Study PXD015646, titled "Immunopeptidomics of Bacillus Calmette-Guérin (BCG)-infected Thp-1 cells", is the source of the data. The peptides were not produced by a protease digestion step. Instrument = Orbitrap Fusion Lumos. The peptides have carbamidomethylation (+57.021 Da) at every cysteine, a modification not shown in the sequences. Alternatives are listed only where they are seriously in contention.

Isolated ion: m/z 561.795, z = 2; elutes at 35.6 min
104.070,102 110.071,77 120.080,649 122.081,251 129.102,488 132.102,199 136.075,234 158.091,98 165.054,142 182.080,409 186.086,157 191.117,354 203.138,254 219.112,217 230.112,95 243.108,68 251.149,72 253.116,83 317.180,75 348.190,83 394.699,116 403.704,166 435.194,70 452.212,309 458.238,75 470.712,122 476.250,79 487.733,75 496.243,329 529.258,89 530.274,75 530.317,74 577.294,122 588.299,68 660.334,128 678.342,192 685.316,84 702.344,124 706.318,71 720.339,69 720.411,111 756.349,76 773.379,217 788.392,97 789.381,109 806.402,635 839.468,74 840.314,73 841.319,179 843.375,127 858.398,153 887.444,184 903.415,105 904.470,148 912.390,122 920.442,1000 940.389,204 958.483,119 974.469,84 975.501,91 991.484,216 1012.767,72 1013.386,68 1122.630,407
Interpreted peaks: immonium F = 120.080; y1+ = 132.102; int NA-CO = 158.091; int NA = 186.086; a2+ = 191.117; y2+ = 203.138; b2+ = 219.112; int TQ = 230.112; int QN = 243.108; y3+ = 317.180; b7-H2O++ = 394.699; b7++ = 403.704; b8-NH3++ = 452.212; b4-H2O+ = 458.238; b4+ = 476.250; b9-NH3++ = 487.733; b9++ = 496.243; y5-NH3+ = 529.258; b5+ = 577.294; b6-H2O+ = 660.334; b6+ = 678.342; b7-H2O+ = 788.392; b7-NH3+ = 789.381; b7+ = 806.402; y8-NH3+ = 887.444; b8-NH3+ = 903.415; y8+ = 904.470; b8+ = 920.442; y9-NH3+ = 958.483; y9+ = 975.501; b9+ = 991.484
Candidate peptides:
1) FAKETTQNAL - confident, 99%
Theoretical neutral mass: 1121.5717 Da | Bond coverage: 8 of 9 | Protein: MAP kinase-activated protein kinase 3 (MAPKAPK3, Q16644) | Location: 190-199 | Observed mass: 1121.575 Da | Order not shown by the fragments: K3-E4